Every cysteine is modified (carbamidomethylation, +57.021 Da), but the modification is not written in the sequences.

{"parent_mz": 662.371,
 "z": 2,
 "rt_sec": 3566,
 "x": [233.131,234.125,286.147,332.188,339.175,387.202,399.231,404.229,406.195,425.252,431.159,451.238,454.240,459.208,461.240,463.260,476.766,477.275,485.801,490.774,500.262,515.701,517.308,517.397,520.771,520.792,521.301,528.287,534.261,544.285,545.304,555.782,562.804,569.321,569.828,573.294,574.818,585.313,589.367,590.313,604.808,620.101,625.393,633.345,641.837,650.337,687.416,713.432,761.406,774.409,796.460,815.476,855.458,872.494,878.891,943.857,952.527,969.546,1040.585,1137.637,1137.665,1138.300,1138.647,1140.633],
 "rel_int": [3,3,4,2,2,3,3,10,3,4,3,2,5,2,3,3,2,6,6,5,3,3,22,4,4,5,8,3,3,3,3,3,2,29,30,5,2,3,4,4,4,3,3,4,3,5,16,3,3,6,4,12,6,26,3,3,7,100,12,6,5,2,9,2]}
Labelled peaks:
* 404.229 = y4
* 517.308 = y5 +L
* 687.416 = y7 +GI
* 815.476 = y8 +Q
* 872.494 = y9 +G
* 969.546 = y10 +P
* 1040.585 = y11 +A
* 520.792 = y11^2
* 1137.637 = y12 +P
* 569.321 = y12^2
* 286.147 = y3-NH3
* 387.202 = y4-NH3
* 399.231 = y8-H2O^2
* 952.527 = y10-NH3
* 476.766 = y10-NH3^2
* 569.828 = y12^2 isotope
Hits:
* SVPAPGQGILTGAR - firm, 99%
Elemental formula: C57H98N18O18
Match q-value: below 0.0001
Source protein: Fatty acid synthase subunit alpha (fas2, Q10289)
Protein positions: 1374-1387
Precursor neutral mass: 1322.727 Da
Order not shown by the fragments: S1-V2, G8-I9, T11-R14

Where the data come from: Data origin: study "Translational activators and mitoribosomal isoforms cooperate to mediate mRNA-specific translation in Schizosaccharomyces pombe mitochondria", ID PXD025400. Derived from Schizosaccharomyces pombe 927. Conditions of this sample: material: mitochondria; extract: anti-cMyc immunoprecipitate. Proteins were subjected to digestion with trypsin. Instrument: timsTOF Pro.